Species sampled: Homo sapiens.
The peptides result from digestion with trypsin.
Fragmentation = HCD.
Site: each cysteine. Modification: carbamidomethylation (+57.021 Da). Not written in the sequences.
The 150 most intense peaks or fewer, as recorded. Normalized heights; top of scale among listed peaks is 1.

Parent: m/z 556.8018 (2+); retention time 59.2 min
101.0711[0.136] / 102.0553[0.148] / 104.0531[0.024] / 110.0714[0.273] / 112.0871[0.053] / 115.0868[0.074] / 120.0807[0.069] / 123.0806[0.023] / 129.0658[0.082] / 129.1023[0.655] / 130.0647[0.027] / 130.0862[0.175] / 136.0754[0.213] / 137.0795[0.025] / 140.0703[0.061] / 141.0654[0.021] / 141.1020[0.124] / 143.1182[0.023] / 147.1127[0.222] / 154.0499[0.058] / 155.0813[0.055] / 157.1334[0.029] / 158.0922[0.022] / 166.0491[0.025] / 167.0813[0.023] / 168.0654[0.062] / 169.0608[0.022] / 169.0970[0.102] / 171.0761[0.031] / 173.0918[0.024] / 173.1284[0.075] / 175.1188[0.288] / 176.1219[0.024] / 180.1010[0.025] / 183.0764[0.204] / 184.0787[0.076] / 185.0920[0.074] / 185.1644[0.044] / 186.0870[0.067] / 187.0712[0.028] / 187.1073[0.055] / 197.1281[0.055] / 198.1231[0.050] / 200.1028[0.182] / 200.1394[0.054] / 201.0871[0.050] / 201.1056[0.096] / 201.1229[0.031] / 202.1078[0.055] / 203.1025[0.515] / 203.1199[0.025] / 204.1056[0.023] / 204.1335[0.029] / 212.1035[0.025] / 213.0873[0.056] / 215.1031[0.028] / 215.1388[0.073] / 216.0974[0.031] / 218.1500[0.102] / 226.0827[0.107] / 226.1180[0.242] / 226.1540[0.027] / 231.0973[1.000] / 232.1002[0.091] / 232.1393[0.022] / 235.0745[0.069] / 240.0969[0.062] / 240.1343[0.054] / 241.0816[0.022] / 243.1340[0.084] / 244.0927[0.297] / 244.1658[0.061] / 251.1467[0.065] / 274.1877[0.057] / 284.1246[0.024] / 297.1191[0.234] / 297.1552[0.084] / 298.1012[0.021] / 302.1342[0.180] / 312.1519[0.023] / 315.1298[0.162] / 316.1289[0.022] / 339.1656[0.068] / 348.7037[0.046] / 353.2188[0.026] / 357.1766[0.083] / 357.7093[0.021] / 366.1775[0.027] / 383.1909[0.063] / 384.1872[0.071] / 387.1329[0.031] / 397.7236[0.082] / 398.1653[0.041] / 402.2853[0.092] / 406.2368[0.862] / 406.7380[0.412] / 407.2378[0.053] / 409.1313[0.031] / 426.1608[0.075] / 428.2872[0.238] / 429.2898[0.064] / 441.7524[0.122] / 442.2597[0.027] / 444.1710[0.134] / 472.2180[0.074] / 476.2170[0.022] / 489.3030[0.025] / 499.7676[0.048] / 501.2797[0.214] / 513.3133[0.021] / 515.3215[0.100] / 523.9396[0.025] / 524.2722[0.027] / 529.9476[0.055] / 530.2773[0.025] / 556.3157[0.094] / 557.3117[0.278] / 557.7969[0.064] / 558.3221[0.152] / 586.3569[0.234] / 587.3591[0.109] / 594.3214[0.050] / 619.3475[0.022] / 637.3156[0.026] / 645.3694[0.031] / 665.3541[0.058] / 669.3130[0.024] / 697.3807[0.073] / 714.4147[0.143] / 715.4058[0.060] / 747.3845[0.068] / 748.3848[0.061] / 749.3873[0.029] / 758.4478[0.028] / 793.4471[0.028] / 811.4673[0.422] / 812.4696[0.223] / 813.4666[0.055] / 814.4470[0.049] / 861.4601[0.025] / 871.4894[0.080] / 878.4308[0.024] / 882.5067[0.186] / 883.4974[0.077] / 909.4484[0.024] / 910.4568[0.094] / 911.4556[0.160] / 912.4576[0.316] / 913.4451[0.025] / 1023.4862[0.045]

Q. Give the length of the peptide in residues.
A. 11 residues.

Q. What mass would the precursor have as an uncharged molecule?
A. 1111.589 Da; that is (m/z − 1.00728) times 2.

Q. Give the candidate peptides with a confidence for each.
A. TEAPQASPLAK, probability 0.99

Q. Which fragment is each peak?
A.
231.0973: b2
406.2368: y8^2
129.1023: y1-H2O
203.1025: a2
811.4673: y8
406.7380: y8^2 M+1
428.2872: y4
586.3569: y6
812.4696: y8 M+1
147.1127: y1
882.5067: y9
302.1342: b3
130.0862: y1-NH3
102.0553: E immonium
714.4147: y7
101.0711: Q immonium
441.7524: y9^2
587.3591: y6 M+1
218.1500: y2
515.3215: y5
232.1002: b2 M+1
297.1552: APQ internal
397.7236: y8-NH3^2
384.1872: PQAS internal
429.2898: y4 M+1
213.0873: b2-H2O
813.4666: y8 M+2
200.1394: y2-H2O
407.2378: y8^2 M+2
594.3214: PQASPL internal
348.7037: y7-H2O^2
201.1229: y2-NH3
284.1246: b3-H2O
878.4308: b9-NH3
204.1056: a2 M+1
357.7093: y7^2

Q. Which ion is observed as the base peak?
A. The ion b2 accounts for m/z 231.0973: the first 2 residues (TE), charge 1+.

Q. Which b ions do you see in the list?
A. b2 and b3.